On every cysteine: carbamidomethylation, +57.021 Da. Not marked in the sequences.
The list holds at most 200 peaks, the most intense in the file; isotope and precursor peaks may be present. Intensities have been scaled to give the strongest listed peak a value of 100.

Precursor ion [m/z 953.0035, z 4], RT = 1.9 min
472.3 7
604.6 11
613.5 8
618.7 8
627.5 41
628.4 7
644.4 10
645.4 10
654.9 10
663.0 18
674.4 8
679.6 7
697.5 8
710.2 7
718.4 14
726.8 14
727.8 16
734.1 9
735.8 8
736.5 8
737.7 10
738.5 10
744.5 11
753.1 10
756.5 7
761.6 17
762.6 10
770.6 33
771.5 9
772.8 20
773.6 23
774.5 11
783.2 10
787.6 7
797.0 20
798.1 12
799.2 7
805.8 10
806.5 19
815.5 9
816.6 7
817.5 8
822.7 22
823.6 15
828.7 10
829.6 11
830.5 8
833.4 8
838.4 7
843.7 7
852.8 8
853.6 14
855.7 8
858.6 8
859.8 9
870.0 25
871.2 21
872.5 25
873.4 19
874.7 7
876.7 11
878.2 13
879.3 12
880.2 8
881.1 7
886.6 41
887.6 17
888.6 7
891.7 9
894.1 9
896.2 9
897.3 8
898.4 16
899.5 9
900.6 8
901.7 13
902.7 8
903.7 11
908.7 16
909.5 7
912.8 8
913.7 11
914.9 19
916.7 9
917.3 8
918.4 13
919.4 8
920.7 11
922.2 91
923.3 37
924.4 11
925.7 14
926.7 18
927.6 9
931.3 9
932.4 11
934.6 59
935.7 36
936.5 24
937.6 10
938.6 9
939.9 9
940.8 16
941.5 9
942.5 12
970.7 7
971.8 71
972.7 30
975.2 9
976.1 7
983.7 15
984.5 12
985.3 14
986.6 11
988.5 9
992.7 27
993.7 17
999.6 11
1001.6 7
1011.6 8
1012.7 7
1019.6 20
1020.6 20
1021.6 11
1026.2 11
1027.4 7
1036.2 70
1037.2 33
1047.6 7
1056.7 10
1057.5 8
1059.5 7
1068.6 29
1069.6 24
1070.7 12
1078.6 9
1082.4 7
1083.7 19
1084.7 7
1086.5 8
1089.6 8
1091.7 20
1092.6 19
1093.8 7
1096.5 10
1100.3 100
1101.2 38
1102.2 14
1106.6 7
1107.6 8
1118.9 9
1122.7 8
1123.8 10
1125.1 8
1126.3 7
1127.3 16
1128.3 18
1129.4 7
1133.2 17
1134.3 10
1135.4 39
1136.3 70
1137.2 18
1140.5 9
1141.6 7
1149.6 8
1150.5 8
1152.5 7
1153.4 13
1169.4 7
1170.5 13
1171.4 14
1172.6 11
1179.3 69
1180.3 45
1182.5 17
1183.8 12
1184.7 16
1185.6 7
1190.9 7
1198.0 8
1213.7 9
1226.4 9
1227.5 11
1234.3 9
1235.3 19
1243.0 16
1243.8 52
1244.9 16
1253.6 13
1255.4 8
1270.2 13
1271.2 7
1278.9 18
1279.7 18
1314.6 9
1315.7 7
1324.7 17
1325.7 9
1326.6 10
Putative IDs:
#1 VAALHDQYGINAAQSAQEVAQVADIVFGAVKPGIMVK: 99%
Chemical formula: C170H274N46O51S
Calculated mass: 3807.9982 Da
Precursor error: -3.5 ppm
Share of listed intensity explained: 27%
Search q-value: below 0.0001
Order taken from the database: V1-Y8, G9-I10, A23-F27, A29-K31, P32-K37
Marked peaks:
1100.3  y21^2
922.2  y18^2
971.8  y19^2
1036.2  y20^2
1179.3  y23^2
934.6  b18^2
886.6  y17^2
627.5  b12^2
1135.4  y22^2
770.6  b15^2
1068.6  b10
1069.6  b10+i
1083.7  b21^2
1278.9  y25^2
1324.7  b13
1133.2  b22^2
1182.5  b11
898.4  b8
1253.6  b12
942.5  y9
999.6  y10
644.4  y6
1325.7  b13+i
899.5  b8+i

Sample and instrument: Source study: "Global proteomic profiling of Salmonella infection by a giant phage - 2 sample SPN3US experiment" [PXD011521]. Peptides were generated by digestion with trypsin. Note that the instrument was LTQ Orbitrap Velos. MS2 resolution: low (0.5 m/z tolerance).